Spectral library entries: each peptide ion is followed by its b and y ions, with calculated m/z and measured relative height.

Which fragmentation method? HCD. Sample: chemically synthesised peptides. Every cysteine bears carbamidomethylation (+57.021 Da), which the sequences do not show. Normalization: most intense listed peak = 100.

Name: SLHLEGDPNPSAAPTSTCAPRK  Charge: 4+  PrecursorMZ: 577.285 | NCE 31
147.113 5 y_1
201.123 2 b_2
316.171 2 y_5(2+)
338.182 21 b_3
339.843 2 y_9(3+)
366.695 5 y_6(2+)
376.682 6 b_7(2+)
400.267 9 y_3
410.211 5 y_7(2+)
425.209 8 b_8(2+)
448.563 55 y_13(3+)
451.266 12 b_4
460.735 2 y_8(2+)
471.304 8 y_4
482.230 5 b_9(2+)
509.261 61 y_9(2+)
518.928 3 y_15(3+)
544.779 21 y_10(2+)
580.309 32 b_5
623.814 27 y_12(2+)
631.334 14 y_5
637.330 6 b_6
672.340 100 y_13(2+)
729.362 3 y_14(2+)
732.382 8 y_6
752.357 79 b_7
819.414 9 y_7
849.410 9 b_8
918.415 5 b_18(2+)
920.462 6 y_8
963.453 24 b_9
1017.515 36 y_9
1088.552 5 y_10
1246.621 2 y_12

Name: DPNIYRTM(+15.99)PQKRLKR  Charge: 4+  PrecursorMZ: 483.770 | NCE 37
175.119 65 y_1
213.087 19 b_2
303.214 4 y_2
309.207 6 y_7(3+)
327.130 15 b_3
350.751 4 y_5(2+)
414.780 2 y_6(2+)
416.298 6 y_3
443.935 20 y_10(3+)
463.306 76 y_7(2+)
498.289 65 y_11(3+)
535.984 54 y_12(3+)
536.824 6 y_8(2+)
573.998 100 y_13(3+)
587.348 11 y_9(2+)
606.349 11 y_14(3+)
746.930 2 y_11(2+)

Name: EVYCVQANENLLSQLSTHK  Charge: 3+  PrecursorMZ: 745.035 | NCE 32
147.113 9 y_1
229.118 51 b_2
284.172 23 y_2
385.219 17 y_3
392.182 9 b_3
400.717 4 y_7(2+)
457.259 4 y_8(2+)
472.251 39 y_4
552.212 8 b_4
570.822 4 y_10(2+)
585.336 27 y_5
635.344 2 y_11(2+)
651.281 4 b_5
692.365 10 y_12(2+)
713.394 16 y_6
727.884 20 y_13(2+)
779.339 4 b_6
791.913 25 y_14(2+)
800.426 100 y_7
841.447 24 y_15(2+)
850.376 3 b_7
913.510 63 y_8
921.462 13 y_16(2+)
964.419 1 b_8
1002.994 11 y_17(2+)
1026.594 18 y_9
1140.637 21 y_10
1207.505 2 b_10
1269.680 10 y_11
1383.723 19 y_12
1454.760 14 y_13
1582.818 4 y_14

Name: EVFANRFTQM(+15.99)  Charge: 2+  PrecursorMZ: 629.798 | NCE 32
166.053 98 y_1
229.118 48 b_2
294.112 9 y_2
359.188 6 b_6(2+)
376.187 10 b_3
395.159 5 y_3
717.368 19 b_6
812.372 39 y_6
864.436 12 b_7
883.409 79 y_7
965.484 15 b_8
1030.477 100 y_8

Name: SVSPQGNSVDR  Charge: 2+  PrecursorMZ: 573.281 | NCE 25
175.119 2 y_1
187.108 18 b_2
274.140 13 b_3
290.146 1 y_2
388.188 3 y_7(2+)
436.715 100 y_8(2+)
476.246 1 y_4
480.231 99 y_9(2+)
590.289 1 y_5
647.311 11 y_6
775.369 4 y_7
872.422 30 y_8
959.454 25 y_9

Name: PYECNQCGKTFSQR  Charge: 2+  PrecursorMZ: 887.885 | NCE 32
175.119 26 y_1
261.123 48 b_2
390.166 54 b_3
390.210 19 y_3
537.278 25 y_4
638.326 97 y_5
693.306 26 y_11(2+)
757.827 94 y_12(2+)
823.442 54 y_7
839.359 80 y_13(2+)
983.473 100 y_8
1111.531 20 y_9
1225.574 20 y_10
1385.605 55 y_11

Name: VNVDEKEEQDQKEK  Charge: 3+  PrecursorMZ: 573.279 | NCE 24
147.113 2 y_1
214.119 40 b_2
266.658 1 y_4(2+)
276.155 1 y_2
313.187 6 b_3
388.201 2 y_6(2+)
428.214 1 b_4
452.722 2 y_7(2+)
532.309 3 y_4
581.291 4 y_9(2+)
645.812 11 y_10(2+)
647.336 3 y_5
703.326 55 y_11(2+)
752.860 100 y_12(2+)
775.394 2 y_6
786.363 3 b_13(2+)
809.881 59 y_13(2+)

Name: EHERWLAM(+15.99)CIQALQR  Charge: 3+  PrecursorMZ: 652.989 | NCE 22
175.119 13 y_1
267.109 14 b_2
303.178 11 y_2
308.182 6 y_5(2+)
364.724 2 y_6(2+)
396.151 3 b_3
416.262 16 y_3
426.212 11 b_6(2+)
444.740 6 y_7(2+)
461.730 14 b_7(2+)
487.299 38 y_4
518.257 22 y_8(2+)
535.248 24 b_8(2+)
552.253 2 b_4
553.776 12 y_9(2+)
610.318 15 y_10(2+)
615.263 26 b_9(2+)
615.357 100 y_5
671.805 19 b_10(2+)
703.358 5 y_11(2+)
728.441 23 y_6
735.834 13 b_11(2+)
738.332 2 b_5
771.353 13 b_12(2+)
781.408 11 y_12(2+)
827.895 5 b_13(2+)
845.929 34 y_13(2+)
851.416 11 b_6
888.472 24 y_7
891.924 5 b_14(2+)
922.453 10 b_7
1035.507 8 y_8
1106.545 7 y_9

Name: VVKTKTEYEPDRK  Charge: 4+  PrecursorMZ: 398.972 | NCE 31
147.113 22 y_1
199.144 15 b_2
258.150 2 y_4(2+)
303.214 5 y_2
392.548 3 b_10(3+)
465.581 39 y_11(3+)
498.603 36 y_12(3+)
515.294 18 y_4
519.249 2 y_8(2+)
583.296 100 y_9(2+)
633.820 8 y_10(2+)
697.867 34 y_11(2+)
807.400 4 y_6
1037.490 5 y_8
1165.585 9 y_9

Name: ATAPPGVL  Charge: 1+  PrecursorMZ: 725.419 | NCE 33
341.182 2 b_4
385.245 14 y_4
482.297 100 y_5
553.334 3 y_6
594.325 5 b_7

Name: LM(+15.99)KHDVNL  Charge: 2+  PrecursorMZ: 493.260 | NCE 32
132.102 51 y_1
246.145 82 y_2
261.127 22 b_2
321.157 34 b_5(2+)
345.213 5 y_3
370.692 52 b_6(2+)
389.222 9 b_3
427.713 54 b_7(2+)
436.718 100 y_7(2+)
526.281 8 b_4
597.299 28 y_5
641.308 86 b_5
725.394 60 y_6
740.376 80 b_6
854.419 32 b_7
872.429 35 y_7

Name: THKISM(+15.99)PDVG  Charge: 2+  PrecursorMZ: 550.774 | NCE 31
175.108 8 y_2
239.114 41 b_2
284.166 5 b_5(2+)
357.684 7 b_6(2+)
367.209 7 b_3
387.187 24 y_4
431.721 28 y_8(2+)
463.724 100 b_8(2+)
480.293 12 b_4
513.258 20 b_9(2+)
567.325 6 b_5
714.360 27 b_6
862.434 22 y_8
926.440 14 b_8

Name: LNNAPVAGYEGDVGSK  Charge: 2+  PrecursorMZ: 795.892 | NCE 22
228.134 13 b_2
291.166 5 y_3
342.177 20 b_3
390.235 5 y_4
413.214 60 b_4
562.283 4 y_6
589.788 15 y_12(2+)
609.336 5 b_6
625.307 4 y_13(2+)
680.373 9 b_7
682.328 9 y_14(2+)
691.326 5 y_7
739.350 4 y_15(2+)
854.389 4 y_8
911.411 24 y_9
982.448 16 y_10
1081.516 4 y_11
1178.569 100 y_12
1201.548 2 b_12
1249.606 7 y_13
1300.617 2 b_13
1363.649 4 y_14